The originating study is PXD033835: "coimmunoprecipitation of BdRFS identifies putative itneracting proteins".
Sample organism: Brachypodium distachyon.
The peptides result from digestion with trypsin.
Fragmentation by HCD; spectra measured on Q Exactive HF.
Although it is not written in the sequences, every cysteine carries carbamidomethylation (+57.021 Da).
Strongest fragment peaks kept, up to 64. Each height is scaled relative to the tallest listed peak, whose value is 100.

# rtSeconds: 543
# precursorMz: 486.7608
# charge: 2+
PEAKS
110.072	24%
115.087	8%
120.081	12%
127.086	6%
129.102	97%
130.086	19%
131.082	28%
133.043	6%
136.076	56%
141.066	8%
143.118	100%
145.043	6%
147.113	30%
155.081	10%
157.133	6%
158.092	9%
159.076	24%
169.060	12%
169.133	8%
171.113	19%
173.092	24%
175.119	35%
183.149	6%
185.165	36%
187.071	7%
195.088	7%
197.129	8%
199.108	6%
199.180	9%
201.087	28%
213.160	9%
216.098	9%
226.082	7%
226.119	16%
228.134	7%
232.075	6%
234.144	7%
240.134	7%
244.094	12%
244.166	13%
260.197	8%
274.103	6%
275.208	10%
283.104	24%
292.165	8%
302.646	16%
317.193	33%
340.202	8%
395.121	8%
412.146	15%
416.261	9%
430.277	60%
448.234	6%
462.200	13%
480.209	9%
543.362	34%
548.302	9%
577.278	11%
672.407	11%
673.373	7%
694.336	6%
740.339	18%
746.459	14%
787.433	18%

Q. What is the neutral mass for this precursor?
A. In daltons, 971.507, from (m/z − 1.00728) × 2.

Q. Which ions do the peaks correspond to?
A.
| m/z | ion |
|---|---|
| 317.193 | y3 |
| 430.277 | y4 |
| 543.362 | y5 |
| 672.407 | y6 |
| 187.071 | b2 |
| 169.060 | b2-18 |
| 283.104 | b3-18 |
| 412.146 | b4-18 |
| 159.076 | a2 |

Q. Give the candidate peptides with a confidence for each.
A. EGNEIIRAA (secure, 99%)

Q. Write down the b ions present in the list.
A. b2.

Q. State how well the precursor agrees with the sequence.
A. Theoretical m/z = 486.7591, thus error = +3.5 ppm.